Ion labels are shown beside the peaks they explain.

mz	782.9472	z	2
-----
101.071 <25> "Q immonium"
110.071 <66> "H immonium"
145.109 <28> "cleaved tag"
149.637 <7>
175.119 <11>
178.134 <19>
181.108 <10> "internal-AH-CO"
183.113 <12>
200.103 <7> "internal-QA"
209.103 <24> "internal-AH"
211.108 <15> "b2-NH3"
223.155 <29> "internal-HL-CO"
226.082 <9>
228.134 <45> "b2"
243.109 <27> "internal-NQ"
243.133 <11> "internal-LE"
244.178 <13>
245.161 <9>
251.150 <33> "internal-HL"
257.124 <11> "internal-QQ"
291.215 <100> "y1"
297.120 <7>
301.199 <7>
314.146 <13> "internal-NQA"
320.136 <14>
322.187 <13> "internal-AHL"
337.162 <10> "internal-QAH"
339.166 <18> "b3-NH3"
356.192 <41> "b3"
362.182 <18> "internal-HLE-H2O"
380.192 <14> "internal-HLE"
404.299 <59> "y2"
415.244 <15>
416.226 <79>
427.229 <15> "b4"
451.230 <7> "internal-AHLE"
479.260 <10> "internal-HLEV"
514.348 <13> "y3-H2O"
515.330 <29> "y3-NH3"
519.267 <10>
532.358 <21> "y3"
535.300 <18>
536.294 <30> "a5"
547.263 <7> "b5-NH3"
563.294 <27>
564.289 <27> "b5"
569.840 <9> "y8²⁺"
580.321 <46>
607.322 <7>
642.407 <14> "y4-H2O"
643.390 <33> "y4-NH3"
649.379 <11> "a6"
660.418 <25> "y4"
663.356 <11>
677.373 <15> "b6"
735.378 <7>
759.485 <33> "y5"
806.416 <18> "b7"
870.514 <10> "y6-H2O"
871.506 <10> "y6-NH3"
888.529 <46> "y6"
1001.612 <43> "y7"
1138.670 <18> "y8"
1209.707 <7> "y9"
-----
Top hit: LNQAHLEVQQLK[iTRAQ4plex]
Confidence: 99%
Alternatives: none
Mods: an iTRAQ 4-plex tag on K12
Molecular formula: C66[13C]3H117N20[15N]O20
Calculated monoisotopic mass: 1563.8855 Da
Stretches of unproven order: L1-N2

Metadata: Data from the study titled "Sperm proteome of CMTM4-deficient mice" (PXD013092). In terms of species, the sample is from Mus musculus. Experimental condition: material: sperm; itraq mix: Cmtm4 knockout and wild type. Digestion enzyme: trypsin. Acquisition instrument: Q Exactive.